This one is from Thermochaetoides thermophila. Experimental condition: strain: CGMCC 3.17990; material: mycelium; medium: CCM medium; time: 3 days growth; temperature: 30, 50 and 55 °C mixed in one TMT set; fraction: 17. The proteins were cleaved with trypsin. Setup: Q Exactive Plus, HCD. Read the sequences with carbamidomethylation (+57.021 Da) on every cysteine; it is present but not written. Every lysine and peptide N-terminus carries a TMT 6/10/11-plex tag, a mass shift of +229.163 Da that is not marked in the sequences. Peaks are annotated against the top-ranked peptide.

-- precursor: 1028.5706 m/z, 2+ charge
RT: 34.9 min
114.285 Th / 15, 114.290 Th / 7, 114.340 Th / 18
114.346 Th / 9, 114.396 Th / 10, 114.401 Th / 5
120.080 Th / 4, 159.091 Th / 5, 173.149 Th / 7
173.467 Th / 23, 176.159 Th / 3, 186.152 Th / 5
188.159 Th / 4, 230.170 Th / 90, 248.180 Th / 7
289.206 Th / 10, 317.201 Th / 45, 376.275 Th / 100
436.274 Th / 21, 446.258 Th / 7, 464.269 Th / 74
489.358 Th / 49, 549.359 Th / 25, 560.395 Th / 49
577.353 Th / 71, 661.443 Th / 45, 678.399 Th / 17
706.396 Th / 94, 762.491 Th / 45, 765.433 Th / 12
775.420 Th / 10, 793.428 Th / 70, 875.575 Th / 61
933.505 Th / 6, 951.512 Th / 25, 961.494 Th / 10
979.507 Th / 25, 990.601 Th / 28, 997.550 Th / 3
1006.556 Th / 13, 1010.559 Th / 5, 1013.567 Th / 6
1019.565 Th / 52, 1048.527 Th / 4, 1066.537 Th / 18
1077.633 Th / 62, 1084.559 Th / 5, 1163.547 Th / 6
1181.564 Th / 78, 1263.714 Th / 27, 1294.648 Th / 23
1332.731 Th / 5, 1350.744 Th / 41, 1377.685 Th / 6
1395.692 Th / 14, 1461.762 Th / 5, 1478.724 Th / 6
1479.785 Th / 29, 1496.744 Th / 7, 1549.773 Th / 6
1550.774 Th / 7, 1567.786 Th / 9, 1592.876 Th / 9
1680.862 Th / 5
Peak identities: imm F 120.080, imm W 159.091, whole tag 230.170, a1+ 289.206, b1+ 317.201, y1+ 376.275, a2+ 436.274, b2-H2O+ 446.258, b2+ 464.269, y2+ 489.358, a3+ 549.359, y3+ 560.395, b3+ 577.353, y4+ 661.443, a4+ 678.399, b4+ 706.396, y5+ 762.491, a5+ 765.433, b5-H2O+ 775.420, b5+ 793.428, y6+ 875.575, a6+ 951.512, b6-H2O+ 961.494, b6+ 979.507, y7+ 990.601, precursor-H2O++ 1019.565, b7-H2O+ 1048.527, b7+ 1066.537, y8+ 1077.633, b8-H2O+ 1163.547, b8+ 1181.564, y9+ 1263.714, b9+ 1294.648, y10-H2O+ 1332.731, y10+ 1350.744, b10-H2O+ 1377.685, b10+ 1395.692, b11-H2O+ 1478.724, y11+ 1479.785, b11+ 1496.744, b12-H2O+ 1549.773, b12-H2O+ iso1 1550.774, b12+ 1567.786, y12+ 1592.876, b13+ 1680.862
Best match: SFIESWSDLTTALK
Confidence: 99%
Mods: only the fixed ones | Elemental formula: C89[13C]8H152N18[15N]2O28 | Monoisotopic mass: 2055.1294 Da | Precursor mass error: -1.3 ppm | Intensity explained: 90% | From protein: Probable enoyl-CoA hydratase, mitochondrial (CTHT_0070770, G0SFG9) | Location: 115-128 | Measured neutral mass: 2055.127 Da | Order not fixed by the main ion series: none